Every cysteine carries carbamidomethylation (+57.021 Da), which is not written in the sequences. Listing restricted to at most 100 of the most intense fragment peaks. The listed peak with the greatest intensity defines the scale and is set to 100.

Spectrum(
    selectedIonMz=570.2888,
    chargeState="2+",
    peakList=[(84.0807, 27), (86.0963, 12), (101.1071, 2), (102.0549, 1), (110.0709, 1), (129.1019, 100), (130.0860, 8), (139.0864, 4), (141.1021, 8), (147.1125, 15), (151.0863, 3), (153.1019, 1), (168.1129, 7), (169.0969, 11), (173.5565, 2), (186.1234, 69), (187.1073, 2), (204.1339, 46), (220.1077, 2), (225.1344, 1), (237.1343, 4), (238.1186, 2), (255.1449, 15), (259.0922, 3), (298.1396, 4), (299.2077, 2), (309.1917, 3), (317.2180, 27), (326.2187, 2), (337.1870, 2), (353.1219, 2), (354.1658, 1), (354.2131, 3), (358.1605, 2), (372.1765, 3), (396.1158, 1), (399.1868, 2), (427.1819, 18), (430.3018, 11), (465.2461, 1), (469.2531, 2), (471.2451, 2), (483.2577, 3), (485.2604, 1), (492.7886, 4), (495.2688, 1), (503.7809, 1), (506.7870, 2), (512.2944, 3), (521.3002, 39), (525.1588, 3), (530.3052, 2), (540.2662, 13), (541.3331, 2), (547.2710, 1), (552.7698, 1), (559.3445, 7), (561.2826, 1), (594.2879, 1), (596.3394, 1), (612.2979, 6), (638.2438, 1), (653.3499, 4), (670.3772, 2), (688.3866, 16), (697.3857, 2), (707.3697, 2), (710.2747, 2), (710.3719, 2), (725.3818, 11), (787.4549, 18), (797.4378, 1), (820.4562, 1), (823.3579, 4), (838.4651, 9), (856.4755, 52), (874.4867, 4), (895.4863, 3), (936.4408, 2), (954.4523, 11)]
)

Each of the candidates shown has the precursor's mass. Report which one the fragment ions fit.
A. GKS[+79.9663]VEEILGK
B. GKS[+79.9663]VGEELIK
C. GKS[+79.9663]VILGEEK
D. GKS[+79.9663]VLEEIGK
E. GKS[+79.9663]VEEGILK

A fits best. A count of matched b and y ions gives 13 for A, 7 for B, 6 for C, 10 for D and 9 for E.

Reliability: 0.99
Interpreted peaks: y1 at 147.1125 | y2 at 204.1339 | y3 at 317.2180 | y4 at 430.3018 | y5 at 559.3445 | y6 at 688.3866 | y7 at 787.4549 | y8 at 954.4523 | b2 at 186.1234 | b3 at 353.1219 | b6 at 710.2747 | b7 at 823.3579 | b8 at 936.4408 | y1-H2O at 129.1019 | y1-NH3 at 130.0860 | y2-NH3 at 187.1073 | y3-H2O at 299.2077 | y5-H2O at 541.3331 | y6-H2O at 670.3772 | y8-H3PO4 at 856.4755 | y9-H3PO4^2 at 492.7886 | b2-H2O at 168.1129 | b2-NH3 at 169.0969 | b3-H3PO4 at 255.1449 | b4-H3PO4 at 354.2131 | b5-H3PO4 at 483.2577 | b6-H3PO4 at 612.2979 | b7-H3PO4 at 725.3818 | b8-H3PO4 at 838.4651 | b9-H3PO4 at 895.4863 | prec-H3PO4^2 at 521.3002 | prec-H2O^2 at 561.2826 | int EE at 259.0922 | int EEI-H2O at 354.1658 | int VEE at 358.1605 | int EEI at 372.1765 | int S[+79.9663]VE at 396.1158 | int VEEI at 471.2451 | int EEIL at 485.2604 | int S[+79.9663]VEE at 525.1588 | Imm-K-NH3 at 84.0807 | Imm-L/I at 86.0963 | Imm-K at 101.1071 | Imm-E at 102.0549